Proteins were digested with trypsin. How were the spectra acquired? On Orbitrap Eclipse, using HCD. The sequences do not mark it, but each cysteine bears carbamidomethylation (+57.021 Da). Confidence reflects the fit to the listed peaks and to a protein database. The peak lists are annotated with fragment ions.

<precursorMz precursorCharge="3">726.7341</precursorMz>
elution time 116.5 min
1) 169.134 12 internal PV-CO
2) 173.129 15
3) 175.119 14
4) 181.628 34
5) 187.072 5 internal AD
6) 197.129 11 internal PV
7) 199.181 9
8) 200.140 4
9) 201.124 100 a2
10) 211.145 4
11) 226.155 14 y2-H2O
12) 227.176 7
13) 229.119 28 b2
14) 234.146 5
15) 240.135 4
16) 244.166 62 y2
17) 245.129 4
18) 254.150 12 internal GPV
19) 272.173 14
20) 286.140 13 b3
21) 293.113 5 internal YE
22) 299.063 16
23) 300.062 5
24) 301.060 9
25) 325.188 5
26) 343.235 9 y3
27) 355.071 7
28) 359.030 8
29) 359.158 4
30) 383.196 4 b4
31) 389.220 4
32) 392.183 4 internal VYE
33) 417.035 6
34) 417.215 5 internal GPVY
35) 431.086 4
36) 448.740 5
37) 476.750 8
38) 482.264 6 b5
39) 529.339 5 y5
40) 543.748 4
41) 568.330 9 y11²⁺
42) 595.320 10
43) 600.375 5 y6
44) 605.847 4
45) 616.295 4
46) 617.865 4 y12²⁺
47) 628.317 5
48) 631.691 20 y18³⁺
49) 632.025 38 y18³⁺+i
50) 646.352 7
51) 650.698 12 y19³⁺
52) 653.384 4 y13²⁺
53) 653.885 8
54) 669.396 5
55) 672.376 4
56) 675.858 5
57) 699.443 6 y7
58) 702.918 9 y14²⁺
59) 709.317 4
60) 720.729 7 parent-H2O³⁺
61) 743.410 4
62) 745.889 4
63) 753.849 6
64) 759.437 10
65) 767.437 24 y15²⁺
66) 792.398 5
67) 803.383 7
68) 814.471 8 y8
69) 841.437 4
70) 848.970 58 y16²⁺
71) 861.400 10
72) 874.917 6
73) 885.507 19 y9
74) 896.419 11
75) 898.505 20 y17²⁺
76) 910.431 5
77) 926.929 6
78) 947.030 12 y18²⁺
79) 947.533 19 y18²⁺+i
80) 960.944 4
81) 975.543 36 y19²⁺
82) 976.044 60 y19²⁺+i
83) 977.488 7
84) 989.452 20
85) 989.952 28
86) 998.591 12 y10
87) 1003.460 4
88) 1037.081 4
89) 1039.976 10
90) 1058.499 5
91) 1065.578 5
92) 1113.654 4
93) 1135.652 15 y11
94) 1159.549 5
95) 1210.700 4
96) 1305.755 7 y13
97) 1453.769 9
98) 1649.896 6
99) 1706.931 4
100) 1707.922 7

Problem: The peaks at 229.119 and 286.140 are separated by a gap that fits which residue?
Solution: Peak-to-peak difference 57.021; matches glycine (G), residue mass 57.021.

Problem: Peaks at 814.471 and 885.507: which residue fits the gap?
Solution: It works out to 71.036, which fits alanine (A) (residue mass 71.037).

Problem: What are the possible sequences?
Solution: DLGPVYEVAVHIADVASVVPK [confident, 99%]